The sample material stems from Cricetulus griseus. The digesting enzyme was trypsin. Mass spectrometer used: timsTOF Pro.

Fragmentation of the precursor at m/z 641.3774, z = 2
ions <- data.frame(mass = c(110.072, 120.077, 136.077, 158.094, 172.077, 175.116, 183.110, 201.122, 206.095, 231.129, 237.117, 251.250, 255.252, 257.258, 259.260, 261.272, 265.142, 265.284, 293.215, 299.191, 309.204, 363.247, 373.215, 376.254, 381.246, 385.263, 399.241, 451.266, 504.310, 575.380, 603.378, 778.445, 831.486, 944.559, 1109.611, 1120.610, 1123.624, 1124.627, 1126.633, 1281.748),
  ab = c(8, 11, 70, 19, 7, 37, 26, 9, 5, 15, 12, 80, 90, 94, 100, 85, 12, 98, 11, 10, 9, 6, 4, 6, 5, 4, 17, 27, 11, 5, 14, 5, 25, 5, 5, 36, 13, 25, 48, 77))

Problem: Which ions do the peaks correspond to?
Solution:
y(1) +R: 175.116
y(3) +LY: 451.266
y(6) +VLD: 778.445
b(1) +(+304.21)-A: 376.254
b(2) +Q: 504.310
b(3) +V: 603.378
b(5) +LD: 831.486
y(1)-NH3: 158.094
a(3): 575.380
prec: 1281.748
immonium Y: 136.077

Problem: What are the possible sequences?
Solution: (+304.21)-AQVLDLYR (confidence 99%)

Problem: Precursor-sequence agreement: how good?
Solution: m/z calculated: 641.3779. Resulting error: -0.8 ppm.

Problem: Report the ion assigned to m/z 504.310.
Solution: The ion observed at m/z 504.310 is b(2). It represents the first 2 residues (AQ), charge 1+.

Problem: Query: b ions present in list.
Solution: b1, b2, b3 and b5.